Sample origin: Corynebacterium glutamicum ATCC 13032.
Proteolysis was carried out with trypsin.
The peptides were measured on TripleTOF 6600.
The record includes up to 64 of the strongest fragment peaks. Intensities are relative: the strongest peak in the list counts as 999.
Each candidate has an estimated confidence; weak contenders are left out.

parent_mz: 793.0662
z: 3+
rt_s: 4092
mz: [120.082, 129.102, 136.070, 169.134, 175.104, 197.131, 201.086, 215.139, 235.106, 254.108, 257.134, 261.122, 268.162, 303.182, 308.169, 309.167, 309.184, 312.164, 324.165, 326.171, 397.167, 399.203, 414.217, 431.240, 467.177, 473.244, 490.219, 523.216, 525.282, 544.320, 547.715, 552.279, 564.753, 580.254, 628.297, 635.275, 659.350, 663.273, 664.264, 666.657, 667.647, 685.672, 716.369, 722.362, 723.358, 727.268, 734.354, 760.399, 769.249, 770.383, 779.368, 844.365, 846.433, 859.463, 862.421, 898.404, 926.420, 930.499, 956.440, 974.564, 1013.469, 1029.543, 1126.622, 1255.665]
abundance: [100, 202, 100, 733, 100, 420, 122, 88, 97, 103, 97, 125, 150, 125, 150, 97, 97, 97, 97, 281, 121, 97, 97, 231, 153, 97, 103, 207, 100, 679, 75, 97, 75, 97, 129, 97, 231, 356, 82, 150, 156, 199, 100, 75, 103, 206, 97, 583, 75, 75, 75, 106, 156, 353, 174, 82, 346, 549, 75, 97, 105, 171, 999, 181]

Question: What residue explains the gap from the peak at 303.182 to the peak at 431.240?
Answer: Observed difference: 128.058. Matching residue: glutamine (Q). Residue mass: 128.059.

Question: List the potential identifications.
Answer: KAPYFDGM(ox)PVEPVAVTDIQGAR
Chance of being right: 0.99

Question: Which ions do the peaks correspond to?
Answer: 120.08 = F immonium, 303.18 = y3, 326.17 = int. PVE, 414.22 = y4-NH3, 431.24 = y4, 544.32 = y5, 659.35 = y6, 722.36 = b6, 760.40 = y7, 779.37 = b7, 859.46 = y8, 926.42 = b8, 930.50 = y9, 1126.62 = y11, 1255.67 = y12

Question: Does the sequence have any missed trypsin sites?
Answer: Yes, 1; the enzyme did not cut after K1.

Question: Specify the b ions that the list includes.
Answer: b6, b7 and b8.